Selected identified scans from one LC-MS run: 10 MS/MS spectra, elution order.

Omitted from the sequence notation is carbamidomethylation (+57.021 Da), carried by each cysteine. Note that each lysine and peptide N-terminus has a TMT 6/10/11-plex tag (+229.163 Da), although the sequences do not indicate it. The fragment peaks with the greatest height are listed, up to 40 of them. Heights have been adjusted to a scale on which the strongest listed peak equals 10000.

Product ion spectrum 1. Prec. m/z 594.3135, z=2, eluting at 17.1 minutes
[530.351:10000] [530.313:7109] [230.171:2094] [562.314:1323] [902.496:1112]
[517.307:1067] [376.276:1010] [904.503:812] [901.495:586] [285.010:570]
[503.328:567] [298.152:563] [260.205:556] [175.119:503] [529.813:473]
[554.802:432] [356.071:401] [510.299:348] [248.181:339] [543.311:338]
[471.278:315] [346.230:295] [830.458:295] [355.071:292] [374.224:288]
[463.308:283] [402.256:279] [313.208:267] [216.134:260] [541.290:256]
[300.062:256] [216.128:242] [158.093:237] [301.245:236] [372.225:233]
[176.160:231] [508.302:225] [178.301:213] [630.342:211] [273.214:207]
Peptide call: GSGM[Oxidation]M[Oxidation]SK
Reliability: 90%
Molecular formula: C42[13C]8H88N10[15N]2O16S2
Calculated monoisotopic mass: 1186.6092 Da
Precursor mass error: +2.8 ppm
Organism: Mus musculus
Neutral mass: 1186.612 Da
Ion assignments:
- 230.171: cleaved tag
- 346.230: a2
- 374.224: b2
- 376.276: y1
- 463.308: y2
- 562.314: precursor-64^2

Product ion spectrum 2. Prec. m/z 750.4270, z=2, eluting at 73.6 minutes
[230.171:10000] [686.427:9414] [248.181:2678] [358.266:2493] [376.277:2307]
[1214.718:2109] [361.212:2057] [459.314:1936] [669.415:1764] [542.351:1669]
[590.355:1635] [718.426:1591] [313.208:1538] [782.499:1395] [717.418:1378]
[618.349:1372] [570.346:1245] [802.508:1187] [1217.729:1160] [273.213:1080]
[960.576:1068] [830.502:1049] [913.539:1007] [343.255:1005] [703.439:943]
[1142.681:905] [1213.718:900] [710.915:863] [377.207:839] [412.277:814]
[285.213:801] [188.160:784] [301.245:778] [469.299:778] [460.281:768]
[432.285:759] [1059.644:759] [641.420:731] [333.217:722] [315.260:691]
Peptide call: MVGTVIM[Oxidation]M[Oxidation]K
Reliability: 99%
Molecular formula: C59[13C]8H120N12[15N]2O17S3
Calculated monoisotopic mass: 1498.8327 Da
Precursor mass error: +4.5 ppm
Organism: Mus musculus
Neutral mass: 1498.839 Da
Ion assignments:
- 230.171: cleaved tag
- 333.217: a1
- 358.266: y1-18
- 361.212: b1
- 376.277: y1
- 432.285: a2
- 459.314: y2-64
- 460.281: b2
- 590.355: a4
- 618.349: b4
- 717.418: b5
- 718.426: precursor-64^2
- 802.508: a6
- 830.502: b6
- 913.539: b7-64

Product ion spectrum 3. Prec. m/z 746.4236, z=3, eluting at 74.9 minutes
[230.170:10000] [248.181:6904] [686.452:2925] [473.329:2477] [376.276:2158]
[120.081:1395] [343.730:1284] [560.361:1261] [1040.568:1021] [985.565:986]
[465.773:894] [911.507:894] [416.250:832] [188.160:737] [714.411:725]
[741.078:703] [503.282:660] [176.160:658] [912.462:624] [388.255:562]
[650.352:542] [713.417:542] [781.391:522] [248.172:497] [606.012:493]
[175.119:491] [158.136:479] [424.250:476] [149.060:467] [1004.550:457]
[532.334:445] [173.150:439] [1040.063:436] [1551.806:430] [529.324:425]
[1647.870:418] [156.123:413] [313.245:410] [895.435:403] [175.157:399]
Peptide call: WSFMNKPSDGRPK
Reliability: 99%
Molecular formula: C93[13C]12H164N23[15N]3O25S
Calculated monoisotopic mass: 2236.2395 Da
Precursor mass error: +4.2 ppm
Organism: Mus musculus
Neutral mass: 2236.249 Da
Ion assignments:
- 120.081: imm F
- 230.170: cleaved tag
- 343.730: y4^2
- 376.276: y1
- 388.255: a1
- 416.250: b1
- 473.329: y2
- 503.282: b2
- 650.352: b3
- 686.452: y4
- 781.391: b4
- 895.435: b5
- 911.507: y12^2
- 985.565: y7
- 1551.806: b9

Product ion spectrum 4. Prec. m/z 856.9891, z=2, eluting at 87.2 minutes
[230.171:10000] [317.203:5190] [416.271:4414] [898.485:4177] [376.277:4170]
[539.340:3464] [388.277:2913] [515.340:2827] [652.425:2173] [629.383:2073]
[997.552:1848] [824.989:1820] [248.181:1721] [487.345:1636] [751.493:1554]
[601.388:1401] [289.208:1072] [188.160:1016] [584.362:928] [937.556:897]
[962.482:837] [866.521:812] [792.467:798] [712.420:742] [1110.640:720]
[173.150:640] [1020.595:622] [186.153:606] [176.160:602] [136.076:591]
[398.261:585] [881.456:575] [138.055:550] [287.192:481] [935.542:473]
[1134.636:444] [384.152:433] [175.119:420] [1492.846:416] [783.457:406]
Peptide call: SVVNM[Oxidation]ADVIYK
Reliability: 99%
Molecular formula: C71[13C]8H131N15[15N]2O22S
Calculated monoisotopic mass: 1711.9584 Da
Precursor mass error: +3.0 ppm
Organism: Mus musculus
Neutral mass: 1711.964 Da
Ion assignments:
- 136.076: imm Y
- 230.171: cleaved tag
- 289.208: a1
- 317.203: b1
- 376.277: y1
- 388.277: a2
- 398.261: b2-18
- 416.271: b2
- 487.345: a3
- 515.340: b3
- 539.340: y2
- 601.388: a4
- 629.383: b4
- 652.425: y3
- 712.420: b5-64
- 751.493: y4
- 783.457: b6-64
- 824.989: precursor-64^2
- 866.521: y5
- 898.485: b7-64
- 937.556: y6
- 962.482: b7
- 997.552: b8-64
- 1020.595: y7-64
- 1110.640: b9-64
- 1134.636: y8-64

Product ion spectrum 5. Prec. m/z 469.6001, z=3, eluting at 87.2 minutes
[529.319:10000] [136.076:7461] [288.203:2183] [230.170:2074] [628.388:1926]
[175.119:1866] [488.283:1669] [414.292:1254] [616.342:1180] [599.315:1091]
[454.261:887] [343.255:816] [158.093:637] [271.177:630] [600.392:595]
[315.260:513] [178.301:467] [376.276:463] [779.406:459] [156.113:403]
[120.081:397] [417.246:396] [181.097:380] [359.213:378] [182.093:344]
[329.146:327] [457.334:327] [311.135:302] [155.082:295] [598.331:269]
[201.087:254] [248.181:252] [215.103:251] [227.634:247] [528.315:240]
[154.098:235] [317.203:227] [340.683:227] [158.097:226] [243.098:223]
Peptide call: LADVYQAELR
Reliability: 99%
Molecular formula: C60[13C]4H104N15[15N]O19
Calculated monoisotopic mass: 1405.7768 Da
Precursor mass error: +1.2 ppm
Organism: Mus musculus
Neutral mass: 1405.778 Da
Ion assignments:
- 136.076: imm Y
- 158.093: y1-17
- 175.119: y1
- 201.087: internal AE
- 215.103: internal DV
- 230.170: cleaved tag
- 271.177: y2-17
- 288.203: y2
- 311.135: internal QAE-18
- 315.260: a1
- 329.146: internal QAE
- 343.255: b1
- 414.292: b2
- 417.246: y3
- 488.283: y4
- 529.319: b3
- 598.331: y5-18
- 599.315: y5-17
- 600.392: a4
- 616.342: y5
- 628.388: b4
- 779.406: y6

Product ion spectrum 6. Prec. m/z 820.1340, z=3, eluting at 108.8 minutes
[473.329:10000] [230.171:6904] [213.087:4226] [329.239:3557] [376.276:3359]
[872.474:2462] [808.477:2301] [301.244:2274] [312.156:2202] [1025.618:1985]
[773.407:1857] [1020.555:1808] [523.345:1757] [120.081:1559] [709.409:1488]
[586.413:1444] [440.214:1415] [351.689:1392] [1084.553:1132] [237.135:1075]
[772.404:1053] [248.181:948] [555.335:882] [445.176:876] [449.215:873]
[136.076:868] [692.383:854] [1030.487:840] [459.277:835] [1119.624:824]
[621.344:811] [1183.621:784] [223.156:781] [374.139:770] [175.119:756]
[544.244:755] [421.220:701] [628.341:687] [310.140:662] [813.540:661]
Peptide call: VPEM[Oxidation]AVPDVHLPDVQLPK
Reliability: 99%
Molecular formula: C106[13C]8H186N24[15N]2O31S
Calculated monoisotopic mass: 2457.3707 Da
Precursor mass error: +3.8 ppm
Organism: Mus musculus
Neutral mass: 2457.380 Da
Ion assignments:
- 213.087: internal PD
- 230.171: cleaved tag
- 237.135: internal VH
- 301.244: a1
- 312.156: internal VPD
- 329.239: b1
- 374.139: internal PEM[Oxidation]
- 376.276: y1
- 440.214: internal PDVQ
- 445.176: internal PEM[Oxidation]A
- 449.215: internal PDVH
- 473.329: y2
- 544.244: internal PEM[Oxidation]AV
- 555.335: b3
- 586.413: y3
- 709.409: b5-64
- 773.407: b5
- 808.477: b6-64
- 813.540: y5
- 872.474: b6
- 1020.555: b8-64
- 1025.618: y7
- 1084.553: b8
- 1119.624: b9-64
- 1183.621: b9

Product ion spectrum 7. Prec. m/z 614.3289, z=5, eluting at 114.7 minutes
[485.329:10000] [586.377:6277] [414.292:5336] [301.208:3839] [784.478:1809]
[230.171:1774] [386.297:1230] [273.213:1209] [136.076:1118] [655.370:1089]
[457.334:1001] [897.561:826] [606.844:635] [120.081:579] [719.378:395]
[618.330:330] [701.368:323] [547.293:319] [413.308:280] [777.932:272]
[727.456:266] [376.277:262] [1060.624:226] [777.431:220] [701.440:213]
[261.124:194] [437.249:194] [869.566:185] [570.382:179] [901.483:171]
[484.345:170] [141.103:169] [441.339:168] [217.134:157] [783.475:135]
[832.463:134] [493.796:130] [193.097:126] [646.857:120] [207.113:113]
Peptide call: STEATLSFGYLDPFPPEERPEVK
Reliability: 90%
Molecular formula: C135[13C]8H217N29[15N]2O43
Calculated monoisotopic mass: 3066.5956 Da
Precursor mass error: +4.1 ppm
Organism: Mus musculus
Neutral mass: 3066.608 Da
Ion assignments:
- 120.081: imm F
- 136.076: imm Y
- 230.171: cleaved tag
- 376.277: y1
- 437.249: y9^3
- 457.334: y2-18
- 493.796: y6^2
- 547.293: b3
- 586.377: y3-18
- 606.844: y8^2
- 618.330: b4
- 646.857: y9-17^2
- 655.370: y9^2
- 701.368: b5-18
- 701.440: y4
- 719.378: b5
- 777.431: y11^2
- 777.932: y11^2 13C
- 832.463: b6
- 901.483: b7-18

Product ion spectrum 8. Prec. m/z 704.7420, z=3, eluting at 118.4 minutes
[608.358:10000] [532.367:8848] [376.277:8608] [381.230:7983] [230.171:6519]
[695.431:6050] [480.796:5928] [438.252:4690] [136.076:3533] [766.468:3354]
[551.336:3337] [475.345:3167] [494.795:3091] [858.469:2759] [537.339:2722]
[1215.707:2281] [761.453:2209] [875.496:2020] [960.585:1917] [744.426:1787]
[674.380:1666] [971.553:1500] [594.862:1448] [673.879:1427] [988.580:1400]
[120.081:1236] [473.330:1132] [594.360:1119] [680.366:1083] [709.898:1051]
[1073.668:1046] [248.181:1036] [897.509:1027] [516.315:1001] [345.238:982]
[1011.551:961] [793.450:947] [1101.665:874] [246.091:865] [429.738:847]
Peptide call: FRLDNLLNMAYGVK
Reliability: 99%
Molecular formula: C91[13C]8H160N22[15N]2O24S
Calculated monoisotopic mass: 2111.1967 Da
Precursor mass error: +3.5 ppm
Neutral mass: 2111.204 Da
Ion assignments:
- 120.081: imm F
- 136.076: imm Y
- 230.171: cleaved tag
- 246.091: internal NM
- 376.277: y1
- 381.230: b4^2
- 429.738: b5-17^2
- 438.252: b5^2
- 475.345: y2
- 494.795: b6^2
- 516.315: b2-17
- 532.367: y3
- 551.336: b7^2
- 608.358: b8^2
- 673.879: b9^2
- 674.380: b9^2 13C
- 695.431: y4
- 744.426: b4-17
- 761.453: b4
- 766.468: y5
- 858.469: b5-17
- 875.496: b5
- 897.509: y6
- 960.585: a6
- 971.553: b6-17
- 988.580: b6
- 1011.551: y7
- 1073.668: a7
- 1101.665: b7
- 1215.707: b8

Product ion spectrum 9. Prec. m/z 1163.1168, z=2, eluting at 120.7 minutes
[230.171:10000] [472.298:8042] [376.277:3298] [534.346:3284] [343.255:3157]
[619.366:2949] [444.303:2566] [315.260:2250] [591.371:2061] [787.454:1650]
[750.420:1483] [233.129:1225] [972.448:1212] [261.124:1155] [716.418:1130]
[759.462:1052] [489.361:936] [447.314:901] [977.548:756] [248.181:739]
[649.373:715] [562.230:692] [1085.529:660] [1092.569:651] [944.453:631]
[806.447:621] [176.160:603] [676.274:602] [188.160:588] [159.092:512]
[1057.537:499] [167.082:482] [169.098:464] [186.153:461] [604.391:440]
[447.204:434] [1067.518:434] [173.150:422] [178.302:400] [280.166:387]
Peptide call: LEFPAPYWDNITDSAK
Reliability: 99%
Molecular formula: C103[13C]8H163N21[15N]2O31
Calculated monoisotopic mass: 2324.2094 Da
Precursor mass error: +4.1 ppm
Organism: Mus musculus
Neutral mass: 2324.219 Da
Ion assignments:
- 159.092: imm W
- 169.098: internal PA
- 230.171: cleaved tag
- 233.129: internal PY-28
- 261.124: internal PY
- 315.260: a1
- 343.255: b1
- 376.277: y1
- 444.303: a2
- 447.204: internal PYW
- 447.314: y2
- 472.298: b2
- 534.346: y3
- 562.230: internal PYWD
- 591.371: a3
- 619.366: b3
- 649.373: y4
- 676.274: internal PYWDN
- 716.418: b4
- 750.420: y5
- 759.462: a5
- 787.454: b5
- 977.548: y7
- 1092.569: y8

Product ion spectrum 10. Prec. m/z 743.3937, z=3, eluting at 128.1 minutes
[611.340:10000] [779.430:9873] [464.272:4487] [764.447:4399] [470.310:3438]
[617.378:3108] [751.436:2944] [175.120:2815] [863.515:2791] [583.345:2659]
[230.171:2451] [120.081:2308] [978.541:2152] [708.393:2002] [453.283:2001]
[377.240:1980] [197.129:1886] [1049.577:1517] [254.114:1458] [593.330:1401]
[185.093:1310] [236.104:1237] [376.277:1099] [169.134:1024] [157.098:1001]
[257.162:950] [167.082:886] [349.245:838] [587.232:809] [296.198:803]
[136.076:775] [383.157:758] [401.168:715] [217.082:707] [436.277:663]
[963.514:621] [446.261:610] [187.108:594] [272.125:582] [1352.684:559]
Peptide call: FSFPAPSSEADVFFPVVR
Reliability: 99%
Molecular formula: C104[13C]4H155N22[15N]O28
Calculated monoisotopic mass: 2227.1516 Da
Precursor mass error: +3.4 ppm
Organism: Mus musculus
Neutral mass: 2227.159 Da
Ion assignments:
- 120.081: imm F
- 157.098: internal PS-28
- 167.082: internal PS-18
- 169.134: internal PV-28
- 175.120: y1
- 185.093: internal PS
- 197.129: internal PV
- 217.082: internal SE
- 230.171: cleaved tag
- 254.114: internal PSS-18
- 257.162: y2-17
- 272.125: internal PSS
- 296.198: internal PVV
- 349.245: a1
- 377.240: b1
- 401.168: internal PSSE
- 436.277: a2
- 446.261: b2-18
- 453.283: y4-17
- 464.272: b2
- 470.310: y4
- 583.345: a3
- 587.232: internal PSSEAD
- 593.330: b3-18
- 611.340: b3
- 617.378: y5
- 708.393: b4
- 751.436: a5
- 764.447: y6
- 779.430: b5
- 863.515: y7
- 963.514: b7
- 978.541: y8
- 1049.577: y9
- 1352.684: y12

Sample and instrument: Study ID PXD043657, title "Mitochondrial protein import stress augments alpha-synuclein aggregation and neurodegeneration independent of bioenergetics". The sample comes from Mus musculus. Mouse model of Parkinson disease expressing A53T alpha-synuclein was compared with the same model carrying a mild mitochondrial protein import clogger (Ant1 mutant). Detergent-insoluble fractions of spinal cord were analysed by TMT proteomics to find co-aggregating mitochondrial proteins. Experimental condition: material: spinal cord, Triton X-100 insoluble fraction; extract: 0.5% Triton X-100 insoluble fraction. The proteins were cleaved with trypsin. The instrument used was Orbitrap Fusion Lumos.